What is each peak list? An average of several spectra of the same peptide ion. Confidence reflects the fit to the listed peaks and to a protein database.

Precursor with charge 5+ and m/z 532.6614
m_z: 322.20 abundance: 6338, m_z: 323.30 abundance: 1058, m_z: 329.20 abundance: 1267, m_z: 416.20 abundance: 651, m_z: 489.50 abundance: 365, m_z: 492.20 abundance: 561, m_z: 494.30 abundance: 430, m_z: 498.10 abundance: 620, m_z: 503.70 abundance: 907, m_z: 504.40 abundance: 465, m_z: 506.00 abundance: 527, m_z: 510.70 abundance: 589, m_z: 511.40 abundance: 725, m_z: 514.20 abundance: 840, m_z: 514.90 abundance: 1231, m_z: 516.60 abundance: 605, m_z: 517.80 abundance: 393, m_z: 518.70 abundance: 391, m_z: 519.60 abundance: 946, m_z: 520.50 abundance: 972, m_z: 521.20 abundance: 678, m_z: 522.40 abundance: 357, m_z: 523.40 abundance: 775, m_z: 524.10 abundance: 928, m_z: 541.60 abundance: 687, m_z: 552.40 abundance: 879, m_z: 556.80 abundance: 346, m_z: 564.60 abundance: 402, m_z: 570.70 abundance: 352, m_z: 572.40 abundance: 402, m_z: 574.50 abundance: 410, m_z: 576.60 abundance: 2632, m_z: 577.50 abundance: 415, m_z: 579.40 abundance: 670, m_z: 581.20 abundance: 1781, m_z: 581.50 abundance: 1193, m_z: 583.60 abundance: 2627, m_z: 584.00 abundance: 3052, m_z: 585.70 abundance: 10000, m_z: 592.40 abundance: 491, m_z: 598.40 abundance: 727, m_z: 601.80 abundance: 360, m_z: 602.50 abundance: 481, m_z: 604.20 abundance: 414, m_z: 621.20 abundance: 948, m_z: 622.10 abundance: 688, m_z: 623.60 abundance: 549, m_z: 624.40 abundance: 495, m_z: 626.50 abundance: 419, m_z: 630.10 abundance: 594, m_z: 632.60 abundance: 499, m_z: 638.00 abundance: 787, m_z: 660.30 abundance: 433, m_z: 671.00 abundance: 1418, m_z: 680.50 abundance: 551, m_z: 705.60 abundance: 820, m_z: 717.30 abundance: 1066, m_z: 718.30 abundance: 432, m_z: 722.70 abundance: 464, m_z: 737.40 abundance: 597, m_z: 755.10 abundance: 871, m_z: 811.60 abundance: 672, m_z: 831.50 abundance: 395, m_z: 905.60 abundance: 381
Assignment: GRDYEKDKVC[Carbamidomethyl]QELSTLGKDDFR
Match probability: 99%
Other possibilities: none
PTMs: carbamidomethylation on C10 | Molecular formula: C112H179N33O40S | Bond coverage: 7 of 21
Explained peaks:
322.20: y2+
329.20: b3+
492.20: b4+
503.70: b12+++
552.40: y4+
576.60: y10++
621.20: b5+
737.40: y6+
755.10: b12++

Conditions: Species: Rattus norvegicus. Fragmentation used: CID. Fragment m/z values are accurate only to about 0.5.